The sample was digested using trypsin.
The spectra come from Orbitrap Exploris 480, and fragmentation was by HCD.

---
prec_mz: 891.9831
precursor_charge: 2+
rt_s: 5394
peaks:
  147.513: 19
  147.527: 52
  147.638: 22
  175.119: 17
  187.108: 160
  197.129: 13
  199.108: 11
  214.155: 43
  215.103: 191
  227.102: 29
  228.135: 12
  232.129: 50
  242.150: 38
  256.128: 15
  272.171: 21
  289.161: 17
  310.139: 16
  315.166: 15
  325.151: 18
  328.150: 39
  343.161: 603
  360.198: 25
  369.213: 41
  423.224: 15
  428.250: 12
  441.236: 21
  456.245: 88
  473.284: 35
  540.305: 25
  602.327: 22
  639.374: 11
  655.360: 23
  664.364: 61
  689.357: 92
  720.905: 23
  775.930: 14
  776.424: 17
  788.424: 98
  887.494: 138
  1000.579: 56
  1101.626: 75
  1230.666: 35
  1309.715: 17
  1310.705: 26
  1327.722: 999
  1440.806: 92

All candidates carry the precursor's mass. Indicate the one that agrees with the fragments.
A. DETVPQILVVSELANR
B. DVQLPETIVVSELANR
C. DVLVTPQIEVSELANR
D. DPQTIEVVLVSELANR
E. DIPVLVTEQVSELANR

(B)
Matches among the b and y ions: 10 for A, 18 for B, 9 for C, 9 for D and 8 for E.

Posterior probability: 99%
Interpreted peaks: y12 (1327.722), b3 (343.161), b2 (215.103), a2 (187.108), y8 (887.494), y7 (788.424), y6 (689.357), y13 (1440.806), b4 (456.245), y10 (1101.626), y12^2+ (664.364), y9 (1000.579), int. QL-28 (214.155), int. PET (328.150), int. QL (242.150), y11 (1230.666), y4 (473.284), int. PE (227.102), y3 (360.198), int. PETIV (540.305), y12-18^2+ (655.360), y13^2+ (720.905), y5 (602.327), int. LPET (441.236), b3-18 (325.151), y12-18 (1309.715), y14-17^2+ (776.424), y1 (175.119), y2 (289.161), int. PET-18 (310.139), a3 (315.166), y14-18^2+ (775.930), int. VQ (228.135), a4 (428.250), int. PETIVV (639.374), int. PE-28 (199.108)